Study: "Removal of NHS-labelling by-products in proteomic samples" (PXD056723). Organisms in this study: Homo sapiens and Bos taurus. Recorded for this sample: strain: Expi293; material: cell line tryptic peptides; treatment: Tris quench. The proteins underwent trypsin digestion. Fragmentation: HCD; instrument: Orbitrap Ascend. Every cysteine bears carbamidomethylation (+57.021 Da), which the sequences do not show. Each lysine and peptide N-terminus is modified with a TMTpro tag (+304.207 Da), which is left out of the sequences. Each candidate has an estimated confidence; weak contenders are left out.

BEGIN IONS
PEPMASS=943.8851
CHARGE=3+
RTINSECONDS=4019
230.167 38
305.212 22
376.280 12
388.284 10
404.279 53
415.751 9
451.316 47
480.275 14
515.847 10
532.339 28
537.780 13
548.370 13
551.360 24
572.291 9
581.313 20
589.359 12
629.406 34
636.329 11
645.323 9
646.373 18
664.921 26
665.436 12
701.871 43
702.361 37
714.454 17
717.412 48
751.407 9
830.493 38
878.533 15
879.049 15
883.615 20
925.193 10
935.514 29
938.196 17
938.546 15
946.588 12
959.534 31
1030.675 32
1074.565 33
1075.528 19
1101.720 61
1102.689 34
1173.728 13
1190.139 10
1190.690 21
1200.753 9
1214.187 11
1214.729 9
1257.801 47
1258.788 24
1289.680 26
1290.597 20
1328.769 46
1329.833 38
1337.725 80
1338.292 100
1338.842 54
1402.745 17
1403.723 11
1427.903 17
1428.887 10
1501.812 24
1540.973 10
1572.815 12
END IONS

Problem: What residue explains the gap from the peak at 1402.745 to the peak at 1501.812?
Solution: The peaks are 99.067 apart, matching valine (V) with residue mass 99.068.

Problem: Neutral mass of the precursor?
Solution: Evaluating 3 × (m/z − 1.00728) gives 2828.633 Da.

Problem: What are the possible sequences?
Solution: VQGGALEDSQLVAGVAFKK [99%]

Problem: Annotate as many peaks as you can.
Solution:
451.32 → y1
883.62 → y2
1030.68 → y3
515.85 → y3^2
1101.72 → y4
551.36 → y4^2
1257.80 → y6
629.41 → y6^2
664.92 → y7^2
1427.90 → y8
714.45 → y8^2
1540.97 → y9
878.53 → y11^2
404.28 → b1
532.34 → b2
589.36 → b3
646.37 → b4
717.41 → b5
830.49 → b6
959.53 → b7
1074.57 → b8
1289.68 → b10
1402.75 → b11
1501.81 → b12
1572.82 → b13
376.28 → a1
938.20 → prec-17^3
305.21 → whole tag

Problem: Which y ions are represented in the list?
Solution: y1, y2, y3, y4, y6, y7, y8, y9 and y11.

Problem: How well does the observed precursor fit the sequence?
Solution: Computed m/z 943.8933, giving -8.7 ppm error.

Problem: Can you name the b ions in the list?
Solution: b1, b2, b3, b4, b5, b6, b7, b8, b10, b11, b12 and b13.

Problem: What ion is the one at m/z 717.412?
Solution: The peak at m/z 717.412 is assigned to b5, which represents the first 5 residues (VQGGA), charge 1+.